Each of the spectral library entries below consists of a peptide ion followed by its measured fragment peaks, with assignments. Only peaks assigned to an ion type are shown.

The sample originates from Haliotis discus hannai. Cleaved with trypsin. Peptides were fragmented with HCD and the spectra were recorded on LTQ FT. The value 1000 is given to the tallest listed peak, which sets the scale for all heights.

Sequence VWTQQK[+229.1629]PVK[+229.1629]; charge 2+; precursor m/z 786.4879
230.113	53 (internal TQ)
230.170	1000 (whole tag)
258.160	97 (a2+)
286.155	185 (b2+)
376.275	439 (y1+)
387.202	47 (b3+)
465.331	84 (y4++)
475.343	49 (y2+)
529.360	65 (y5++)
572.396	849 (y3+)
593.388	80 (y6++)
643.912	206 (y7++)
715.429	78 (internal TQQK[+229.1629])
736.951	109 (y8++)
777.980	58 (precursor-NH3++)
929.653	124 (y4+)
972.583	99 (a6+)
1000.576	252 (b6+)
Estimated confidence: near certain, 99%

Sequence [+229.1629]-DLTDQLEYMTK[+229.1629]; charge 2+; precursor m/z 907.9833
230.170	1000 (whole tag)
345.197	542 (b1+)
376.275	679 (y1+)
430.286	138 (a2+)
458.281	208 (b2+)
477.323	227 (y2+)
559.329	116 (b3+)
608.362	186 (y3+)
674.355	562 (b4+)
771.426	209 (y4+)
802.413	287 (b5+)
900.467	151 (y5+)
915.497	135 (b6+)
1013.552	100 (y6+)
1044.541	235 (b7+)
1141.610	94 (y7+)
1207.603	118 (b8+)
Estimated confidence: near certain, 99%